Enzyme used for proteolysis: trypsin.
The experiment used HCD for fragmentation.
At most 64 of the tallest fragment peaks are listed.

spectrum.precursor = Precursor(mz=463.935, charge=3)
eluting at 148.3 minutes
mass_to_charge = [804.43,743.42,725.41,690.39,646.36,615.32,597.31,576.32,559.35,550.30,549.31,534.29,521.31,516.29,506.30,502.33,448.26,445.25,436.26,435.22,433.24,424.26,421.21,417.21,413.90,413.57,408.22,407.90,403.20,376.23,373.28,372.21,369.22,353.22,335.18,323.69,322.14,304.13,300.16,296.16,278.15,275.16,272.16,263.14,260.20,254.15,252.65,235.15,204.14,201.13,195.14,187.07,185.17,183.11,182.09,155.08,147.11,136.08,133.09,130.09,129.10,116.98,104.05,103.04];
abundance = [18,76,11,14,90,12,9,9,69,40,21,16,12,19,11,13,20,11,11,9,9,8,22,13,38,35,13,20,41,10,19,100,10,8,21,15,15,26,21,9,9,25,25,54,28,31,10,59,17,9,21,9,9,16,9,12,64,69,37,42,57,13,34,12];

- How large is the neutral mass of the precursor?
  1388.783 Da, the result of (m/z minus 1.00728) times 3.

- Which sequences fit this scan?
  YVISAIPPTLGMK (0.99)

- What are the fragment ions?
  m/z 372.21: y7++
m/z 646.36: y6
m/z 743.42: y7
m/z 136.08: Imm-Y
m/z 147.11: y1
m/z 235.15: a2
m/z 129.10: y1-H2O
m/z 263.14: b2
m/z 130.09: y1-NH3
m/z 104.05: Imm-M
m/z 254.15: int ISA-H2O
m/z 272.16: int ISA
m/z 549.31: y5
m/z 335.18: y3
m/z 448.26: y4
m/z 516.29: b5-H2O
m/z 183.11: int IS-H2O
m/z 534.29: b5
m/z 323.69: y6++
m/z 445.25: b4-H2O
m/z 725.41: y7-H2O
m/z 506.30: a5
m/z 376.23: b3
m/z 369.22: int SAIP
m/z 201.13: int IS
m/z 597.31: int PPTLGM
m/z 296.16: int PPT
m/z 278.15: y2

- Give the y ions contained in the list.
  y1, y2, y3, y4, y5, y6 and y7.